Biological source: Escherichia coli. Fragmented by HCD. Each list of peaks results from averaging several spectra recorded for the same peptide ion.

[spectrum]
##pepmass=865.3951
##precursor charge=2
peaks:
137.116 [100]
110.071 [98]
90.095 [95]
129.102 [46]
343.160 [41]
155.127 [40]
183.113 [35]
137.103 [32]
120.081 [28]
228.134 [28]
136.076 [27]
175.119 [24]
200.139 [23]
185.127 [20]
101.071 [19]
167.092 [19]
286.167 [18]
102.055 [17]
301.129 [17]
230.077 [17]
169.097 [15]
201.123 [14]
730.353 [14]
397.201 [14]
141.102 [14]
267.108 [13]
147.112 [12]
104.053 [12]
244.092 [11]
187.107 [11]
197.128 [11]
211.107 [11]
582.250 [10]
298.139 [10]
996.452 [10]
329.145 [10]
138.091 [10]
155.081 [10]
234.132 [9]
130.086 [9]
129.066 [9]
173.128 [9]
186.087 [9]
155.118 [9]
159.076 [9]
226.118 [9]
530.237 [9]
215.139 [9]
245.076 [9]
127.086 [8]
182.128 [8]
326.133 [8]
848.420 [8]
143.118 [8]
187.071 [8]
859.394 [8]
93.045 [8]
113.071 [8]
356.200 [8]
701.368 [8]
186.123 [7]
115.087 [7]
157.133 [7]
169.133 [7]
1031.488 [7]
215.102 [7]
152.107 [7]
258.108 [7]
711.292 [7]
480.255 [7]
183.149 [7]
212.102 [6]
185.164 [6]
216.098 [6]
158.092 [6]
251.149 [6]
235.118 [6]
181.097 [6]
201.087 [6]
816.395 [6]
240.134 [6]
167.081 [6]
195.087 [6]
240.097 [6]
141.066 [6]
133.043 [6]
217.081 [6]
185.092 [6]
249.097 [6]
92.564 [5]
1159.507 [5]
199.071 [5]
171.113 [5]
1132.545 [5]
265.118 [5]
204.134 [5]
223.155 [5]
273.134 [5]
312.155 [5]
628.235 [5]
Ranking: {"LNDVEYHESIDEMK[Label:13C(6)15N(2)]": "high, 99%"}
Modified residues: a heavy SILAC label on K14
Formula: C67[13C]6H112N16[15N]2O28S
Intensity explained: 36%
Protein match: Bacterioferritin (bfr, P0ABD3)
Residues: 40-53
Residues whose order the peaks leave open: L1-N2, V4-E5, S9-I10, D11-E12
Ion assignments:
| m/z | ion |
|---|---|
| 155.13 | y1 |
| 286.17 | y2 |
| 530.24 | y4 |
| 730.35 | y6 |
| 859.39 | y7 |
| 996.45 | y8 |
| 1159.51 | y9 |
| 228.13 | b2 |
| 343.16 | b3 |
| 137.12 | y1-18 |
| 397.20 | y3-18 |
| 211.11 | b2-17 |
| 326.13 | b3-17 |
| 200.14 | a2 |
| 329.15 | int. NDV |
| 102.06 | imm(E) |
| 104.05 | imm(M) |
| 110.07 | imm(H) |
| 136.08 | imm(Y) |